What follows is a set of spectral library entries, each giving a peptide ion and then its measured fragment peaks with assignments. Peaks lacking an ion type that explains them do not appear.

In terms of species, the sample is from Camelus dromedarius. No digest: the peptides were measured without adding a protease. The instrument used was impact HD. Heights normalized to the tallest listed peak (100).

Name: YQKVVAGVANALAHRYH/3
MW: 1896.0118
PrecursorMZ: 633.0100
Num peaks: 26
292.128 12 b2
398.713 4 y6++
420.224 4 b3
475.239 5 y3
491.255 6 y8++
515.786 9 b10++
519.292 13 b4
526.774 10 y9++
535.969 33 y15+++
551.307 11 b11++
578.653 13 y16+++
604.818 21 y11++
612.303 20 y4
618.355 6 b5
627.337 23 precursor-NH3+++
640.335 39 y12++
681.359 6 y13-NH3++
683.339 18 y5
689.869 68 y13++
739.403 73 y14++
794.942 6 y15-NH3++
796.420 11 y6
803.450 100 y15++
871.475 8 b16++
1151.614 5 y10
1741.928 8 b16
Match confidence: confident

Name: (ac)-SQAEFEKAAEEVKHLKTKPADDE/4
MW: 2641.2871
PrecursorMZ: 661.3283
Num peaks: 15
329.145 7 b3
577.294 6 y10++
629.065 31 y22++++
657.072 46 precursor-NH3++++
680.017 9 y18+++
729.039 32 y19+++
755.395 8 y13++
772.053 50 y20+++
795.731 100 y21+++
819.917 11 y14++
838.417 23 y22+++
855.435 9 y15++
890.953 7 y16++
1908.997 11 y17
2496.218 91 y22-NH3
Match confidence: confident